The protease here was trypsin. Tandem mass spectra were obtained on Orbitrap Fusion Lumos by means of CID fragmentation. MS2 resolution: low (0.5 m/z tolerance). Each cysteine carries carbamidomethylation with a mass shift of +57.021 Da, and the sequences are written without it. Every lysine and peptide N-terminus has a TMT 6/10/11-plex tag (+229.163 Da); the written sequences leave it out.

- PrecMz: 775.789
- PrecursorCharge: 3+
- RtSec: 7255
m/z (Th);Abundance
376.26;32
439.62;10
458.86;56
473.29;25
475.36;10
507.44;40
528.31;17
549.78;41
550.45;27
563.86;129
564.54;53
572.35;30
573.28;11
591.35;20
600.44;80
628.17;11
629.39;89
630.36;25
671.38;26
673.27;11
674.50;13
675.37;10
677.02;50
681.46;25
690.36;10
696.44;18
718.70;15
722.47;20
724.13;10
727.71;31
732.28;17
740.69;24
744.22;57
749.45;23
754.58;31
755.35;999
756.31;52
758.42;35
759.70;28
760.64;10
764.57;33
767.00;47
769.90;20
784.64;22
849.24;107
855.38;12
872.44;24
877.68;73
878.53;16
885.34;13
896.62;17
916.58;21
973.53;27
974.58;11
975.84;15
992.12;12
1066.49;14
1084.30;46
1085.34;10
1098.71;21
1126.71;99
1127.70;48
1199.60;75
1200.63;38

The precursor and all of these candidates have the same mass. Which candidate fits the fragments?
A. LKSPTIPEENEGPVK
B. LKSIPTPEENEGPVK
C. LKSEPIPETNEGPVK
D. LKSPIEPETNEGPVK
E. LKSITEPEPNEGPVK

Answer: C (LKSEPIPETNEGPVK). Count the b and y ions that match: 15 for A, 15 for B, 22 for C, 19 for D and 15 for E.

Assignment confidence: 0.99
Peak identities:
m/z 376.26: y1
m/z 458.86: b4++
m/z 507.44: b5++
m/z 563.86: b6++
m/z 572.35: y3
m/z 573.28: y3 M+1
m/z 600.44: y9++
m/z 629.39: y4
m/z 630.36: y4 M+1
m/z 677.02: b8++
m/z 758.42: y5
m/z 784.64: b10++
m/z 849.24: b11++
m/z 872.44: y6
m/z 877.68: b12++
m/z 916.58: b4
m/z 973.53: y7
m/z 974.58: y7 M+1
m/z 1098.71: a6
m/z 1126.71: b6
m/z 1127.70: b6 M+1
m/z 1199.60: y9
m/z 1200.63: y9 M+1